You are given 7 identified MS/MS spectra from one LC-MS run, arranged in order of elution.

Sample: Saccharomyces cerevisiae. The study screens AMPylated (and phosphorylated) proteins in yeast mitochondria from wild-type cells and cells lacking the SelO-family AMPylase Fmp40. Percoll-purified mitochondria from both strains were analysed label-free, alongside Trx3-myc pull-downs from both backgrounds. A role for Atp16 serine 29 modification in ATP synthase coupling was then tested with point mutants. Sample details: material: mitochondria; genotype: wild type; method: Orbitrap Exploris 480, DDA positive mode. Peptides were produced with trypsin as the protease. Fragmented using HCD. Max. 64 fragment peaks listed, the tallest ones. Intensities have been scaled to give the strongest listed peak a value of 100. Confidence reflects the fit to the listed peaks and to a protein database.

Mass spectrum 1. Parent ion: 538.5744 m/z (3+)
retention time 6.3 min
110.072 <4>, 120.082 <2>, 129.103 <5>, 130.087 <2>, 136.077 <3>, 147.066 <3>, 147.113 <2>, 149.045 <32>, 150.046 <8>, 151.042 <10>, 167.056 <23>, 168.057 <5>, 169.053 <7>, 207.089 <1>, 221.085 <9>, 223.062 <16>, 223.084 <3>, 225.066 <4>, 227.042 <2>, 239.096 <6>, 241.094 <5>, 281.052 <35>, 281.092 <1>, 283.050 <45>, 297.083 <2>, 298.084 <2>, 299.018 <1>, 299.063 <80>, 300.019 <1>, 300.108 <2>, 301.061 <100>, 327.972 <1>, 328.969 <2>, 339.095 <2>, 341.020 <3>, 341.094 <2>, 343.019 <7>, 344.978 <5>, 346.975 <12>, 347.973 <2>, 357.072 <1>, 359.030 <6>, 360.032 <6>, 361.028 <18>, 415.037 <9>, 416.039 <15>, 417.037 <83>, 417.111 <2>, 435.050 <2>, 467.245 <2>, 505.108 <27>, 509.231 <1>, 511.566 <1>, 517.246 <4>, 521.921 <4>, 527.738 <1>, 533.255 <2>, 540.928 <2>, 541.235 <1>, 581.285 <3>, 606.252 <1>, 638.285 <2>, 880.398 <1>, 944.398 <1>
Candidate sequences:
* RYFNM[Oxidation]SEHEEQK 90%
Peak labels:
110.072 <4> H immonium, 120.082 <2> F immonium, 129.103 <5> y1-H2O, 130.087 <2> y1-NH3, 136.077 <3> Y immonium, 147.066 <3> ?, 147.113 <2> y1, 149.045 <32> ?, 150.046 <8> ?, 151.042 <10> ?, 167.056 <23> ?, 168.057 <5> ?, 169.053 <7> ?, 207.089 <1> ?, 221.085 <9> ?, 223.062 <16> ?, 223.084 <3> ?, 225.066 <4> ?, 227.042 <2> ?, 239.096 <6> ?, 241.094 <5> ?, 281.052 <35> ?, 281.092 <1> ?, 283.050 <45> ?, 297.083 <2> ?, 298.084 <2> ?, 299.018 <1> ?, 299.063 <80> ?, 300.019 <1> ?, 300.108 <2> ?, 301.061 <100> ?, 327.972 <1> ?, 328.969 <2> ?, 339.095 <2> ?, 341.020 <3> ?, 341.094 <2> ?, 343.019 <7> ?, 344.978 <5> ?, 346.975 <12> ?, 347.973 <2> ?, 357.072 <1> ?, 359.030 <6> ?, 360.032 <6> ?, 361.028 <18> ?, 415.037 <9> ?, 416.039 <15> ?, 417.037 <83> ?, 417.111 <2> ?, 435.050 <2> ?, 467.245 <2> b3, 505.108 <27> ?, 509.231 <1> ?, 511.566 <1> ?, 517.246 <4> ?, 521.921 <4> ?, 527.738 <1> ?, 533.255 <2> y4, 540.928 <2> ?, 541.235 <1> b8++, 581.285 <3> b4, 606.252 <1> ?, 638.285 <2> ?, 880.398 <1> b7-CH4SO, 944.398 <1> b7

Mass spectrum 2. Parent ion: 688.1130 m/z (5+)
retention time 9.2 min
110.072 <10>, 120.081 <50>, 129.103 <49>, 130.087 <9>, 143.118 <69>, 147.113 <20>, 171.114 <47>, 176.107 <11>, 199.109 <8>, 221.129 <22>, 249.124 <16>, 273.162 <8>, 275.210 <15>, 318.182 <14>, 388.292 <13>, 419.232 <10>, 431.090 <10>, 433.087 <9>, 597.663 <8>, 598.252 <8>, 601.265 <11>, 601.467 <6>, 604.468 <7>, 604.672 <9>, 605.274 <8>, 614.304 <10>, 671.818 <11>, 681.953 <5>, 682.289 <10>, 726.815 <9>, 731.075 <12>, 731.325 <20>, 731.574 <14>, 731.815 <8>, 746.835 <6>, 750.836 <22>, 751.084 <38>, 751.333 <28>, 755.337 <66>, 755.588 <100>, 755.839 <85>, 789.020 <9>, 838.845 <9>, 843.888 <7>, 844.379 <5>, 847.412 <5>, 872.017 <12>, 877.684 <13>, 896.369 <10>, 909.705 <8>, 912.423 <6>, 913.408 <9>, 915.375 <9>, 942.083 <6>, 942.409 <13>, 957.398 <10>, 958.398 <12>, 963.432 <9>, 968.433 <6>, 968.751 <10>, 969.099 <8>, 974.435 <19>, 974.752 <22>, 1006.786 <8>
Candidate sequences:
* AVFTPPSGNSNSTDHTHTQDDHDKDDNDIKK 90%
Peak labels:
110.072 <10> H immonium, 120.081 <50> F immonium, 129.103 <49> y1-H2O, 130.087 <9> y1-NH3, 143.118 <69> a2, 147.113 <20> y1, 171.114 <47> b2, 176.107 <11> ?, 199.109 <8> ?, 221.129 <22> ?, 249.124 <16> ?, 273.162 <8> ?, 275.210 <15> y2, 318.182 <14> b3, 388.292 <13> y3, 419.232 <10> b4, 431.090 <10> ?, 433.087 <9> ?, 597.663 <8> ?, 598.252 <8> ?, 601.265 <11> ?, 601.467 <6> ?, 604.468 <7> ?, 604.672 <9> ?, 605.274 <8> ?, 614.304 <10> y10++, 671.818 <11> y11++, 681.953 <5> ?, 682.289 <10> ?, 726.815 <9> ?, 731.075 <12> ?, 731.325 <20> ?, 731.574 <14> ?, 731.815 <8> ?, 746.835 <6> ?, 750.836 <22> ?, 751.084 <38> ?, 751.333 <28> ?, 755.337 <66> ?, 755.588 <100> ?, 755.839 <85> ?, 789.020 <9> y20+++, 838.845 <9> ?, 843.888 <7> y14++, 844.379 <5> ?, 847.412 <5> y7, 872.017 <12> ?, 877.684 <13> ?, 896.369 <10> ?, 909.705 <8> ?, 912.423 <6> y15++, 913.408 <9> ?, 915.375 <9> ?, 942.083 <6> y25+++, 942.409 <13> ?, 957.398 <10> ?, 958.398 <12> ?, 963.432 <9> ?, 968.433 <6> ?, 968.751 <10> ?, 969.099 <8> ?, 974.435 <19> y26+++, 974.752 <22> ?, 1006.786 <8> y27+++

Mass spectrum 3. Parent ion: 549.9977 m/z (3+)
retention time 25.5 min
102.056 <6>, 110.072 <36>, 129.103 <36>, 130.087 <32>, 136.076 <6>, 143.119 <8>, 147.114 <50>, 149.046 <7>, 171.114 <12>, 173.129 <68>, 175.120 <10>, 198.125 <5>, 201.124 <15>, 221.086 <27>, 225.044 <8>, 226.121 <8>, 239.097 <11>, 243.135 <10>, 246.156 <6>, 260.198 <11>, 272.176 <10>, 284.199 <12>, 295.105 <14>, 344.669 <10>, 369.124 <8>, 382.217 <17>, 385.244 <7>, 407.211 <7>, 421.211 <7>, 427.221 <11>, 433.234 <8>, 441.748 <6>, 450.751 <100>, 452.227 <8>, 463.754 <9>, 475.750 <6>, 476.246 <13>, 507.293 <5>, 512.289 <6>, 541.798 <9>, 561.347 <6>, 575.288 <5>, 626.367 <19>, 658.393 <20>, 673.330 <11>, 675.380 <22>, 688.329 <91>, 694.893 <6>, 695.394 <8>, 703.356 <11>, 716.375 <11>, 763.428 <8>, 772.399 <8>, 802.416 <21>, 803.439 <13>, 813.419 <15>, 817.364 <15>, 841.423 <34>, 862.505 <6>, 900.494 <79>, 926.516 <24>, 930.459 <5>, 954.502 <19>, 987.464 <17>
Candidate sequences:
* RVAGIEHVKPPGFIK 99%
Peak labels:
102.056 <6> E immonium, 110.072 <36> H immonium, 129.103 <36> y1-H2O, 130.087 <32> y1-NH3, 136.076 <6> ?, 143.119 <8> ?, 147.114 <50> y1, 149.046 <7> ?, 171.114 <12> ?, 173.129 <68> ?, 175.120 <10> ?, 198.125 <5> ?, 201.124 <15> ?, 221.086 <27> ?, 225.044 <8> ?, 226.121 <8> ?, 239.097 <11> ?, 243.135 <10> ?, 246.156 <6> ?, 260.198 <11> y2, 272.176 <10> ?, 284.199 <12> ?, 295.105 <14> ?, 344.669 <10> ?, 369.124 <8> ?, 382.217 <17> b7++, 385.244 <7> y7-NH3++, 407.211 <7> ?, 421.211 <7> ?, 427.221 <11> ?, 433.234 <8> ?, 441.748 <6> ?, 450.751 <100> ?, 452.227 <8> ?, 463.754 <9> ?, 475.750 <6> ?, 476.246 <13> ?, 507.293 <5> ?, 512.289 <6> ?, 541.798 <9> ?, 561.347 <6> y5, 575.288 <5> ?, 626.367 <19> b6, 658.393 <20> y6, 673.330 <11> ?, 675.380 <22> ?, 688.329 <91> ?, 694.893 <6> b13++, 695.394 <8> b13++ iso1, 703.356 <11> ?, 716.375 <11> ?, 763.428 <8> b7, 772.399 <8> ?, 802.416 <21> ?, 803.439 <13> ?, 813.419 <15> ?, 817.364 <15> ?, 841.423 <34> ?, 862.505 <6> b8, 900.494 <79> ?, 926.516 <24> ?, 930.459 <5> ?, 954.502 <19> ?, 987.464 <17> ?

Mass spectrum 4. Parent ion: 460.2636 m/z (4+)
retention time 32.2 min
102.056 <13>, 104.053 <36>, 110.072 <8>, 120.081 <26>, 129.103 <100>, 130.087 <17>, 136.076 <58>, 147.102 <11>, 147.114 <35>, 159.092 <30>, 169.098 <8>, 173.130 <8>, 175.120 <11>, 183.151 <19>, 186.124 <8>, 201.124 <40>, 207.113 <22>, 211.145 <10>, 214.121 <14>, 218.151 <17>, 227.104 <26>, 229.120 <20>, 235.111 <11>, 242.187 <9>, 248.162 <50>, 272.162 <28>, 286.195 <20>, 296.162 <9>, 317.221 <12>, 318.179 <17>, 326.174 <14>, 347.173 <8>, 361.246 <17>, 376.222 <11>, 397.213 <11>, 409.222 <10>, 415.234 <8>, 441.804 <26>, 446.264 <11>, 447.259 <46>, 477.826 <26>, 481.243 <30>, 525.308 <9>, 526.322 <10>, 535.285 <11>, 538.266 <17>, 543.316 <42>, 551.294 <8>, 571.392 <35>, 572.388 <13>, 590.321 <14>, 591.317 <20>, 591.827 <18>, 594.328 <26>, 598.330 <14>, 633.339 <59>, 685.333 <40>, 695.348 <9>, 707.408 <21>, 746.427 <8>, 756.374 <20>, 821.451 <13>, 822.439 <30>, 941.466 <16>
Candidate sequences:
* IKEVDGKPLSDLPEVAK 90%
Peak labels:
102.056 <13> E immonium, 104.053 <36> ?, 110.072 <8> ?, 120.081 <26> ?, 129.103 <100> y1-H2O, 130.087 <17> y1-NH3, 136.076 <58> ?, 147.102 <11> ?, 147.114 <35> y1, 159.092 <30> ?, 169.098 <8> ?, 173.130 <8> ?, 175.120 <11> ?, 183.151 <19> ?, 186.124 <8> ?, 201.124 <40> y2-NH3, 207.113 <22> ?, 211.145 <10> ?, 214.121 <14> ?, 218.151 <17> y2, 227.104 <26> ?, 229.120 <20> ?, 235.111 <11> ?, 242.187 <9> b2, 248.162 <50> ?, 272.162 <28> y5++, 286.195 <20> ?, 296.162 <9> ?, 317.221 <12> y3, 318.179 <17> ?, 326.174 <14> ?, 347.173 <8> ?, 361.246 <17> ?, 376.222 <11> ?, 397.213 <11> ?, 409.222 <10> ?, 415.234 <8> ?, 441.804 <26> ?, 446.264 <11> y4, 447.259 <46> ?, 477.826 <26> ?, 481.243 <30> ?, 525.308 <9> y5-H2O, 526.322 <10> ?, 535.285 <11> ?, 538.266 <17> ?, 543.316 <42> y5, 551.294 <8> ?, 571.392 <35> ?, 572.388 <13> ?, 590.321 <14> ?, 591.317 <20> ?, 591.827 <18> b11++, 594.328 <26> ?, 598.330 <14> ?, 633.339 <59> ?, 685.333 <40> ?, 695.348 <9> ?, 707.408 <21> ?, 746.427 <8> ?, 756.374 <20> ?, 821.451 <13> ?, 822.439 <30> ?, 941.466 <16> ?

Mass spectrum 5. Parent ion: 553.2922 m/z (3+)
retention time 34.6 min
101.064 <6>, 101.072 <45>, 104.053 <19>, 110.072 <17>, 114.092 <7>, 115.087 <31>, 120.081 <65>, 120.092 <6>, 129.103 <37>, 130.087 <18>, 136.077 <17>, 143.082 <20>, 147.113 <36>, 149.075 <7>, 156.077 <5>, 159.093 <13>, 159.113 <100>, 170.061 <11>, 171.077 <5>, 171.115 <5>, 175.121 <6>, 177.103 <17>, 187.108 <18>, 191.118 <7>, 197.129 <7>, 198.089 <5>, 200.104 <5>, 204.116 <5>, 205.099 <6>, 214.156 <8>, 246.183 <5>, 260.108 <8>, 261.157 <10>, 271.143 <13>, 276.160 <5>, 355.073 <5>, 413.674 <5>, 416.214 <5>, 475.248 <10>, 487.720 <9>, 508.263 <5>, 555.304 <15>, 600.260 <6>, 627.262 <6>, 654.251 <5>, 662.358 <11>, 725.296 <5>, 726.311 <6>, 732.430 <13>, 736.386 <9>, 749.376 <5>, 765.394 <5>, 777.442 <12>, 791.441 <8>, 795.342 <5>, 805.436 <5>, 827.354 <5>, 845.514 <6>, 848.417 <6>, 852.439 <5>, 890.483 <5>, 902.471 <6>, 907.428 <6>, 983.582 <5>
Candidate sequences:
* SVMQTEHISLTNAVK 90%
Peak labels:
101.064 <6> ?, 101.072 <45> Q immonium, 104.053 <19> M immonium, 110.072 <17> H immonium, 114.092 <7> ?, 115.087 <31> ?, 120.081 <65> ?, 120.092 <6> ?, 129.103 <37> y1-H2O, 130.087 <18> y1-NH3, 136.077 <17> ?, 143.082 <20> ?, 147.113 <36> y1, 149.075 <7> ?, 156.077 <5> ?, 159.093 <13> ?, 159.113 <100> y3++, 170.061 <11> ?, 171.077 <5> ?, 171.115 <5> ?, 175.121 <6> ?, 177.103 <17> ?, 187.108 <18> b2, 191.118 <7> ?, 197.129 <7> ?, 198.089 <5> ?, 200.104 <5> ?, 204.116 <5> ?, 205.099 <6> ?, 214.156 <8> ?, 246.183 <5> y2, 260.108 <8> ?, 261.157 <10> ?, 271.143 <13> ?, 276.160 <5> ?, 355.073 <5> ?, 413.674 <5> ?, 416.214 <5> internal SLTN, 475.248 <10> ?, 487.720 <9> ?, 508.263 <5> ?, 555.304 <15> ?, 600.260 <6> ?, 627.262 <6> ?, 654.251 <5> ?, 662.358 <11> y12-NH3++, 725.296 <5> ?, 726.311 <6> ?, 732.430 <13> y7, 736.386 <9> y13++, 749.376 <5> ?, 765.394 <5> ?, 777.442 <12> ?, 791.441 <8> ?, 795.342 <5> b7-H2O, 805.436 <5> ?, 827.354 <5> ?, 845.514 <6> y8, 848.417 <6> ?, 852.439 <5> ?, 890.483 <5> ?, 902.471 <6> ?, 907.428 <6> ?, 983.582 <5> ?

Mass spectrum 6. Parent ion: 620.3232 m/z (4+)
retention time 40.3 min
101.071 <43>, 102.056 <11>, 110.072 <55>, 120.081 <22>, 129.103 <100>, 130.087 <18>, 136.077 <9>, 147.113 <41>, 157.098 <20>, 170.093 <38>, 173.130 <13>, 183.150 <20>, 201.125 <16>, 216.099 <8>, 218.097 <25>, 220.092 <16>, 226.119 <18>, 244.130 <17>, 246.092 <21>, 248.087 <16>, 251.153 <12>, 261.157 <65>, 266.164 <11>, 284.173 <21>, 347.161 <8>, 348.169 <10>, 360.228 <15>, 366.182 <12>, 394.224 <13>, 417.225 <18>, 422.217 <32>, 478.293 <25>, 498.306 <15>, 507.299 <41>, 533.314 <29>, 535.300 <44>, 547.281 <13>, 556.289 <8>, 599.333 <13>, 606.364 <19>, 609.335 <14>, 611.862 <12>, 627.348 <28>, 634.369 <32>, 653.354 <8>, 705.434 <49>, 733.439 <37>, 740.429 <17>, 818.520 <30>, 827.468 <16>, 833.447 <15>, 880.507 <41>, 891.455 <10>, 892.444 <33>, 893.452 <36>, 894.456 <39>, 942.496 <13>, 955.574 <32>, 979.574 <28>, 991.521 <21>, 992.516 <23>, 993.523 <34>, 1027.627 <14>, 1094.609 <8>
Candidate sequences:
* EVHLELM[Oxidation]KDPISQDSLETIHK 90%
Peak labels:
101.071 <43> Q immonium, 102.056 <11> a1, 110.072 <55> H immonium, 120.081 <22> ?, 129.103 <100> y1-H2O, 130.087 <18> y1-NH3, 136.077 <9> ?, 147.113 <41> y1, 157.098 <20> ?, 170.093 <38> ?, 173.130 <13> ?, 183.150 <20> ?, 201.125 <16> a2, 216.099 <8> ?, 218.097 <25> ?, 220.092 <16> ?, 226.119 <18> ?, 244.130 <17> ?, 246.092 <21> ?, 248.087 <16> ?, 251.153 <12> ?, 261.157 <65> ?, 266.164 <11> y2-H2O, 284.173 <21> y2, 347.161 <8> ?, 348.169 <10> b3-H2O, 360.228 <15> ?, 366.182 <12> b3, 394.224 <13> ?, 417.225 <18> ?, 422.217 <32> ?, 478.293 <25> ?, 498.306 <15> y4, 507.299 <41> ?, 533.314 <29> ?, 535.300 <44> ?, 547.281 <13> b9-H2O++, 556.289 <8> ?, 599.333 <13> ?, 606.364 <19> ?, 609.335 <14> y5-H2O, 611.862 <12> ?, 627.348 <28> y5, 634.369 <32> ?, 653.354 <8> ?, 705.434 <49> ?, 733.439 <37> ?, 740.429 <17> y6, 818.520 <30> ?, 827.468 <16> y7, 833.447 <15> ?, 880.507 <41> ?, 891.455 <10> ?, 892.444 <33> ?, 893.452 <36> ?, 894.456 <39> ?, 942.496 <13> y8, 955.574 <32> ?, 979.574 <28> ?, 991.521 <21> ?, 992.516 <23> ?, 993.523 <34> ?, 1027.627 <14> ?, 1094.609 <8> ?

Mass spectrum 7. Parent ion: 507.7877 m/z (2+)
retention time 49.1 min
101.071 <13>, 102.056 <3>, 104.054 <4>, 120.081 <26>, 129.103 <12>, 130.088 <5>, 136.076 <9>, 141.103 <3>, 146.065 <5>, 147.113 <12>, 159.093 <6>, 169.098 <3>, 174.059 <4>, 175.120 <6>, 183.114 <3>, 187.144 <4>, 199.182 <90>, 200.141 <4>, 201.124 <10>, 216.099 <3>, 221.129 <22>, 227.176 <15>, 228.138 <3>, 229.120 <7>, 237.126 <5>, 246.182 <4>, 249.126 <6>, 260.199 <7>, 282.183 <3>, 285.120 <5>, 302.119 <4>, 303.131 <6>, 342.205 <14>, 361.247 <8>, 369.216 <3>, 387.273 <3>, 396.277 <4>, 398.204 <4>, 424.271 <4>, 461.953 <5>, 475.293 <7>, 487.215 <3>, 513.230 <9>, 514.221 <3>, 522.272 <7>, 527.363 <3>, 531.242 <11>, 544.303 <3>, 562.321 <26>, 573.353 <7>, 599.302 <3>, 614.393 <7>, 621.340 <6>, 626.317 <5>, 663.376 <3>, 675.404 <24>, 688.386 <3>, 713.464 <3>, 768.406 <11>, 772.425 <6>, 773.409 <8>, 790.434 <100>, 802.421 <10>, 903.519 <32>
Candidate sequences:
* [Acetyl]-MQVSPAIVK 90%
Peak labels:
101.071 <13> Q immonium, 102.056 <3> ?, 104.054 <4> M immonium, 120.081 <26> ?, 129.103 <12> y1-H2O, 130.088 <5> y1-NH3, 136.076 <9> ?, 141.103 <3> ?, 146.065 <5> a1, 147.113 <12> y1, 159.093 <6> ?, 169.098 <3> ?, 174.059 <4> b1, 175.120 <6> ?, 183.114 <3> ?, 187.144 <4> ?, 199.182 <90> ?, 200.141 <4> ?, 201.124 <10> ?, 216.099 <3> ?, 221.129 <22> ?, 227.176 <15> ?, 228.138 <3> ?, 229.120 <7> ?, 237.126 <5> ?, 246.182 <4> y2, 249.126 <6> ?, 260.199 <7> ?, 282.183 <3> ?, 285.120 <5> ?, 302.119 <4> b2, 303.131 <6> ?, 342.205 <14> ?, 361.247 <8> ?, 369.216 <3> ?, 387.273 <3> ?, 396.277 <4> ?, 398.204 <4> ?, 424.271 <4> ?, 461.953 <5> ?, 475.293 <7> ?, 487.215 <3> ?, 513.230 <9> ?, 514.221 <3> ?, 522.272 <7> ?, 527.363 <3> y5, 531.242 <11> ?, 544.303 <3> ?, 562.321 <26> ?, 573.353 <7> ?, 599.302 <3> ?, 614.393 <7> y6, 621.340 <6> ?, 626.317 <5> ?, 663.376 <3> ?, 675.404 <24> ?, 688.386 <3> ?, 713.464 <3> y7, 768.406 <11> ?, 772.425 <6> ?, 773.409 <8> ?, 790.434 <100> ?, 802.421 <10> ?, 903.519 <32> ?